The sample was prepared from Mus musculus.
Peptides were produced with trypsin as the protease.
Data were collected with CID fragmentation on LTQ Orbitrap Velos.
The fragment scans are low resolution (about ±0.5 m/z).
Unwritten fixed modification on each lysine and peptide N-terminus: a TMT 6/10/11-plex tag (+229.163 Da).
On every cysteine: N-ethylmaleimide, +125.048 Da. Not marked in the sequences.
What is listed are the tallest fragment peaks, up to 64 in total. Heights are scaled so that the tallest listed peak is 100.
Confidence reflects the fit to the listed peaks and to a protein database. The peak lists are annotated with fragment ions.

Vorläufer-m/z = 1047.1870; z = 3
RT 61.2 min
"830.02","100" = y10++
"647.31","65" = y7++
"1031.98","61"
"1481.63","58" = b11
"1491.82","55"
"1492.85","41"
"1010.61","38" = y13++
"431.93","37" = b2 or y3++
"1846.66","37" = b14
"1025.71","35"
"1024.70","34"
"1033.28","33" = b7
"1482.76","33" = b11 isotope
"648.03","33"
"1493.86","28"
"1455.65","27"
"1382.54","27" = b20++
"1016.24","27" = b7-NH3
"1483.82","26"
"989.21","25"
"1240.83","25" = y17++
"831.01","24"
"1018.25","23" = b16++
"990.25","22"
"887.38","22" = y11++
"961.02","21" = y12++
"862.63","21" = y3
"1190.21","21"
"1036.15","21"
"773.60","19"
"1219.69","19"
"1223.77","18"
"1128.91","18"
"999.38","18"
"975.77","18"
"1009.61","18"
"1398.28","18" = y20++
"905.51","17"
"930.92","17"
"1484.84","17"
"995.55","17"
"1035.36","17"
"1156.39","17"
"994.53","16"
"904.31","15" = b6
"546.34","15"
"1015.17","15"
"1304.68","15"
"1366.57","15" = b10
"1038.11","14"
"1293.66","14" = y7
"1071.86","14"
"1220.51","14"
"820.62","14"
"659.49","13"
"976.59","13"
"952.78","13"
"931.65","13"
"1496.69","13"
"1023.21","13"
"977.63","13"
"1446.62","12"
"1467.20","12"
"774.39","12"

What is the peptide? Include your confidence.
DSNINMESVFDYSDSTQDEKK, probability 0.99

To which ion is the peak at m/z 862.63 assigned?
m/z 862.63 represents y3, namely the last 3 residues (EKK), charge 1+.

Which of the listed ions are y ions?
y3, y7, y10, y11, y12, y13, y17 and y20.

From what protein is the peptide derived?
Nucleolar protein 11 (Nol11, Q8BJW5), residues 516 to 536.

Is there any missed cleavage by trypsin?
n = 1; after K20.